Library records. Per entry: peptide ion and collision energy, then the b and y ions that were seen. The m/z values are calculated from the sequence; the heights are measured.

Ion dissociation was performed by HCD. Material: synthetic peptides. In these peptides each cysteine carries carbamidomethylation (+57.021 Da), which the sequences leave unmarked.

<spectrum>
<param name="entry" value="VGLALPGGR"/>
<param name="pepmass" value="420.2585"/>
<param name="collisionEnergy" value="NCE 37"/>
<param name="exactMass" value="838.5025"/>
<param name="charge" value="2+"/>
<mz>740.4413 683.4199 570.3358 499.2987 386.2146 342.2136 341.2183 289.1619 270.1812 250.1530 232.1404 193.6110 175.1190 157.0972</mz>
<int>0.286 0.073 0.438 0.257 1.000 0.016 0.053 0.047 0.175 0.012 0.017 0.068 0.105 0.102</int>
<ann>"y8" "y7" "y6" "y5" "y4" "y7++" "b4" "y3" "b3" "y5++" "y2" "y4++" "y1" "b2"</ann>
</spectrum>

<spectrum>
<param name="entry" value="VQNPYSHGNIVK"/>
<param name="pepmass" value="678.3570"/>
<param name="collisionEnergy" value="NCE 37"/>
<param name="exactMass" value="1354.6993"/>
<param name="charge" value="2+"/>
<mz>1128.5796 1110.5327 1014.5367 997.4486 917.4839 883.4057 826.3842 754.4206 667.3886 564.7935 530.3297 507.7720 473.3082 459.2456 439.2299 377.7140 359.2653 342.1772 334.1979 246.1812 228.1343 147.1128</mz>
<int>0.237 0.073 0.550 0.126 0.147 0.152 0.025 0.370 0.226 0.020 0.306 0.155 0.061 0.029 0.018 0.016 0.030 0.190 0.026 0.220 1.000 0.301</int>
<ann>"y10" "b10" "y9" "b9" "y8" "b8" "b7" "y7" "y6" "y10++" "y5" "y9++" "y4" "y8++" "b4" "y7++" "y3" "b3" "y6++" "y2" "b2" "y1"</ann>
</spectrum>

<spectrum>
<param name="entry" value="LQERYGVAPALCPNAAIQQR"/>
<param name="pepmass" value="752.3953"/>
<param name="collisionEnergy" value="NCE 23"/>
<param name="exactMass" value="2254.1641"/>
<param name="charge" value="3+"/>
<mz>1358.6885 1338.6947 1241.6420 1198.6578 1170.6049 1085.5739 1057.5208 1041.0334 1007.5180 977.0042 917.4839 912.9749 897.4901 856.4329 846.4468 820.9143 800.4373 785.3958 747.3784 728.3743 705.3695 690.3569 686.3944 679.8479 669.8510 615.3573 599.8326 544.3202 543.2905 529.2640 507.7720 459.2456 449.2487 431.2361 303.1775 242.1499 175.1190</mz>
<int>0.139 0.018 0.008 0.208 0.043 0.135 0.213 0.005 0.013 0.005 0.350 0.032 1.000 0.051 0.093 0.065 0.050 0.013 0.040 0.006 0.063 0.005 0.065 0.327 0.266 0.108 0.229 0.090 0.266 0.283 0.072 0.043 0.550 0.086 0.023 0.021 0.021</int>
<ann>"b12" "y12" "y11" "b11" "y10" "b10" "y9" "b19++" "y18++" "b18++" "b8" "b17++" "y8" "b16++" "b7" "b15++" "y7" "b14++" "b6" "b13++" "y13++" "b5" "y6" "b12++" "y12++" "y5" "b11++" "y4" "b10++" "y9++" "b9++" "b8++" "y8++" "y3" "y2" "b2" "y1"</ann>
</spectrum>

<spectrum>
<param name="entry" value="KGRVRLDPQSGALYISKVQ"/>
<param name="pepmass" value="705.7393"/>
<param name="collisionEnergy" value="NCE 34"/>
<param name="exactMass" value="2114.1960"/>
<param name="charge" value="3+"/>
<mz>1290.7052 985.0707 935.5365 871.4890 827.9730 825.5054 771.4310 689.8993 633.3573 597.8387 574.3559 569.3280 525.8120 461.2738 461.2718 413.2563 374.2398 355.7428 342.2248 299.2008 246.1448 147.0764</mz>
<int>0.017 0.015 0.180 0.157 0.241 0.245 0.564 0.367 0.148 0.027 0.012 0.015 0.020 0.049 0.049 1.000 0.046 0.011 0.013 0.024 0.154 0.241</int>
<ann>"y12" "b18++" "b17++" "b16++" "b15++" "b7" "b14++" "b13++" "b12++" "b11++" "y5" "b10++" "b9++" "y8++" "y4" "b7++" "y3" "b6++" "b3" "b5++" "y2" "y1"</ann>
</spectrum>

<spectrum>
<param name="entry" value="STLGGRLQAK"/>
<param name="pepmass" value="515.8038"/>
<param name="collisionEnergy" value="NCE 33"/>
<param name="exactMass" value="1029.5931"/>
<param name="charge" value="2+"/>
<mz>943.5684 884.4948 842.5207 813.4577 729.4366 685.3992 672.4152 615.3937 572.3151 472.2878 459.2926 421.7640 407.2325 365.2219 359.1925 346.2085 302.1711 218.1499 189.0870 147.1128</mz>
<int>0.018 0.107 0.631 0.128 1.000 0.030 0.114 0.014 0.038 0.237 0.022 0.515 0.007 0.076 0.010 0.015 0.006 0.135 0.330 0.180</int>
<ann>"y9" "b9" "y8" "b8" "y7" "b7" "y6" "y5" "b6" "y9++" "y4" "y8++" "b8++" "y7++" "b4" "y3" "b3" "y2" "b2" "y1"</ann>
</spectrum>

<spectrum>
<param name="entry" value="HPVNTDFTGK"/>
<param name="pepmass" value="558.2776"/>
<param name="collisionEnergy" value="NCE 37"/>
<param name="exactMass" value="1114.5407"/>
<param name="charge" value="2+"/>
<mz>978.4891 881.4363 782.3679 664.3049 549.2780 452.2504 305.1819 235.1190 204.1343 147.1128</mz>
<int>0.250 0.230 0.206 0.174 0.225 0.173 0.265 0.462 1.000 0.691</int>
<ann>"y9" "y8" "y7" "b6" "b5" "y4" "y3" "b2" "y2" "y1"</ann>
</spectrum>

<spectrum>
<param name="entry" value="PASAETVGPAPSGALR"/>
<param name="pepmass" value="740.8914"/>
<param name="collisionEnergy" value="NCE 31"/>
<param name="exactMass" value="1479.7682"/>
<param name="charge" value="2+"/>
<mz>1383.7227 1312.6855 1225.6536 1154.6165 1025.5739 924.5261 881.4363 825.4577 768.4363 713.3464 656.3250 600.3464 557.2566 456.2089 327.1663 256.1292 175.1190 169.0972</mz>
<int>0.033 0.141 0.065 0.140 0.265 0.233 0.037 1.000 0.455 0.054 0.068 0.156 0.110 0.173 0.121 0.177 0.093 0.210</int>
<ann>"y15" "y14" "y13" "y12" "y11" "y10" "b10" "y9" "y8" "b8" "b7" "y6" "b6" "b5" "b4" "b3" "y1" "b2"</ann>
</spectrum>

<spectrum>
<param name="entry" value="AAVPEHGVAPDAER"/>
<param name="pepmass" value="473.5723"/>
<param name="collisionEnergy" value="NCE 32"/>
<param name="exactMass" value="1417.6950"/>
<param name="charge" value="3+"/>
<mz>1177.5596 1080.5068 951.4643 832.4312 814.4053 761.3940 757.3839 674.3362 662.3256 658.3155 638.8177 605.3042 589.2834 587.2784 540.7571 490.2256 476.2358 468.2453 465.2456 375.1987 329.6614 304.1616 294.1428 242.1499 175.1190 143.0815</mz>
<int>0.017 0.045 0.118 0.019 0.627 0.021 0.163 0.024 0.023 0.383 0.225 0.005 0.844 0.453 0.090 0.128 1.000 0.003 0.009 0.301 0.016 0.015 0.211 0.082 0.117 0.337</int>
<ann>"y11" "y10" "y9" "b9" "y8" "b8" "y7" "y13++" "b7" "y6" "y12++" "b6" "y11++" "y5" "y10++" "y4" "y9++" "b5" "b10++" "y3" "y6++" "y2" "y5++" "b3" "y1" "b2"</ann>
</spectrum>

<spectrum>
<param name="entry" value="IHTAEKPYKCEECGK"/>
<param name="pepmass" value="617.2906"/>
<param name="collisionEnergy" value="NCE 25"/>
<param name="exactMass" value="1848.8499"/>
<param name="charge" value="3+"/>
<mz>910.3757 800.3607 749.8369 649.7970 364.1649 352.1979 251.1503</mz>
<int>0.055 1.000 0.181 0.080 0.063 0.051 0.468</int>
<ann>"y7" "y13++" "y12++" "y10++" "y3" "b3" "b2"</ann>
</spectrum>